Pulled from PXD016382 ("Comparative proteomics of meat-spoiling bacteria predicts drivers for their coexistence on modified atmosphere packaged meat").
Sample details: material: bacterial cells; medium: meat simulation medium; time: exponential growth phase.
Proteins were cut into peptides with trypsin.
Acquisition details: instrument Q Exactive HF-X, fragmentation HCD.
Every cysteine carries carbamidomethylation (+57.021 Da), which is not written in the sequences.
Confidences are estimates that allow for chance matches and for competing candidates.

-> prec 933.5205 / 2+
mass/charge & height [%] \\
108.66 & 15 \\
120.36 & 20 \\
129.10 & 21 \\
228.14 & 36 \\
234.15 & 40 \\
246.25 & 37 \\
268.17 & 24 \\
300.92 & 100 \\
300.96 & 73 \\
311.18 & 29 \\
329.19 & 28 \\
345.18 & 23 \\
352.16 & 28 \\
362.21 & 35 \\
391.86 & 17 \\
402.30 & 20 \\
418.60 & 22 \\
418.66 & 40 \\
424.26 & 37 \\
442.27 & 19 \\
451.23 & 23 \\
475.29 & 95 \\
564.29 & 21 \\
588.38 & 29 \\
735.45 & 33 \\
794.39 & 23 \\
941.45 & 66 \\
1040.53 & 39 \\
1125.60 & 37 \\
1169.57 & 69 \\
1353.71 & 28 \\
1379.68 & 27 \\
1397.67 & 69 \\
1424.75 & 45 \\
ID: GVATLADIENFFILQSK
Certainty: secure, 99%
Chemical formula: C86H136N20O26
Mass error: +17.7 ppm
Cleavages seen: 10 of 16
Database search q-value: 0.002
From protein: Uncharacterized protein (CNY62_02430, A0A1D2K9N0)
Location: 23-39
Protein's organism: Brochothrix thermosphacta
Residues whose order the peaks leave open: G1-A3, D7-I8, E9-F11, S16-K17
Peak labels:
m/z 129.10: a2
m/z 228.14: b3
m/z 234.15: y2
m/z 311.18: b4-18
m/z 329.19: b4
m/z 345.18: y3-17
m/z 362.21: y3
m/z 424.26: b5-18
m/z 442.27: b5
m/z 475.29: y4
m/z 588.38: y5
m/z 735.45: y6
m/z 1125.60: y9
m/z 1353.71: y11
m/z 1424.75: y12